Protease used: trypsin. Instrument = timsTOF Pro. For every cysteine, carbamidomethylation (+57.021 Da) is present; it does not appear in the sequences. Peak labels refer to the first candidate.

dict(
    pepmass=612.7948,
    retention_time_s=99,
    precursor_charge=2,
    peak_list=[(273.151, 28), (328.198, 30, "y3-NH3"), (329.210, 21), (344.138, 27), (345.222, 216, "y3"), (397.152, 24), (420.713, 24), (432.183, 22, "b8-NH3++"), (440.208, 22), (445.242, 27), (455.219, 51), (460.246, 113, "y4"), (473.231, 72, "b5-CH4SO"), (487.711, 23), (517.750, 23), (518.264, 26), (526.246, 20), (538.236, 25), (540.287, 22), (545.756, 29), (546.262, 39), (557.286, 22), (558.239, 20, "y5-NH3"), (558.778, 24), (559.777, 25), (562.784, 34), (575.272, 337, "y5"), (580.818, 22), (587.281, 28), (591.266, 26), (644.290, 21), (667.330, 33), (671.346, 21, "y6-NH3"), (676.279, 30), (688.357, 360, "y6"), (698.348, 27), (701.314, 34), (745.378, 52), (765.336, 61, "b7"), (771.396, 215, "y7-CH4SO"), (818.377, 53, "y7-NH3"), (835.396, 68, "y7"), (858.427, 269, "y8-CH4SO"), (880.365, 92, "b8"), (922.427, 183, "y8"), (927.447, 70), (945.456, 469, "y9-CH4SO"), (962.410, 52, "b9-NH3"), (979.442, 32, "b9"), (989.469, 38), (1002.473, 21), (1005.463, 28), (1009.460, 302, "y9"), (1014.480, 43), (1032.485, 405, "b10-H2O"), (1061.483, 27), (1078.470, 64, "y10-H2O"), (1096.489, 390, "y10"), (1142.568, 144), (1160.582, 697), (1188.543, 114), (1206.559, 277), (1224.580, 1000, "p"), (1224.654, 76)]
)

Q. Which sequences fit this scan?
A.
#1 KSSSM[Oxidation]LDDVAR [99%]